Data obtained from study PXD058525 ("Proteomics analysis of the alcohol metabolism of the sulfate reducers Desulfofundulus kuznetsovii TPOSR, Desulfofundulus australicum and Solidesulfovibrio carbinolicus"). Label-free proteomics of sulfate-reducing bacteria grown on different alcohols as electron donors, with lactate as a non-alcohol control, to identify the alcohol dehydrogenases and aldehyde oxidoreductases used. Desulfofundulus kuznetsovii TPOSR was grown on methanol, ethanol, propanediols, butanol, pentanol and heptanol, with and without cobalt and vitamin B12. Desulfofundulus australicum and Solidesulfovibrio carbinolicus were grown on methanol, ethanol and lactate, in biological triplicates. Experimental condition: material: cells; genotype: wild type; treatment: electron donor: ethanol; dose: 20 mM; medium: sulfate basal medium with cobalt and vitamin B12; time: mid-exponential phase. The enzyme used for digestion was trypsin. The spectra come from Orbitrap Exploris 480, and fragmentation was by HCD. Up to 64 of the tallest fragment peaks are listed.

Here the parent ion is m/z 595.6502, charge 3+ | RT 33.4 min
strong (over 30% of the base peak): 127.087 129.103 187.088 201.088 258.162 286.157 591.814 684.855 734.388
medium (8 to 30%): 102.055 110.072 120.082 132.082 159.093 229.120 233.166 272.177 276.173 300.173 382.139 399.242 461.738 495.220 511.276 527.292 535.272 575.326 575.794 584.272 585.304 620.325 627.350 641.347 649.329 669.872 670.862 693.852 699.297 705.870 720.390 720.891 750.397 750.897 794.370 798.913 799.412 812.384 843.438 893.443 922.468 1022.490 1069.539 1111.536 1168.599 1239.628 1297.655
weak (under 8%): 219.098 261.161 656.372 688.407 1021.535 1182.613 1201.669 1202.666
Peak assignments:
- 219.10: y2
- 584.27: y5
- 699.30: y6
- 812.38: y7
- 1111.54: y10
- 1239.63: y11
- 620.33: y11(2+)
- 693.85: y12(2+)
- 750.40: y13(2+)
- 843.44: y14(2+)
- 286.16: b2
- 399.24: b3
- 1201.67: b10
- 669.87: b11(2+)
- 734.39: b12(2+)
- 201.09: y2-H2O
- 794.37: y7-H2O
- 684.86: y12-H2O(2+)
- 258.16: a2
- 229.12: internal LD
- 233.17: internal IF-CO
- 261.16: internal IF
- 272.18: internal WI-CO
- 276.17: internal FK
- 300.17: internal WI
- 382.14: internal DHE
- 495.22: internal LDHE
- 102.06: imm. E
- 110.07: imm. H
- 120.08: imm. F
- 159.09: imm. W
- 750.90: y13(2+) iso1
- 1202.67: b10 iso1
Peptide: VWIFKGEILDHEVEA (confidence 0.99)
Modifications: none | Formula: C84H125N19O24 | Calculated monoisotopic mass: 1783.9145 Da | Precursor mass error: +8.0 ppm | Backbone bonds with an ion: 11 of 14 | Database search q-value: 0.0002 | Precursor neutral mass: 1783.929 Da | Order not fixed by the main ion series: G6-I8, E14-A15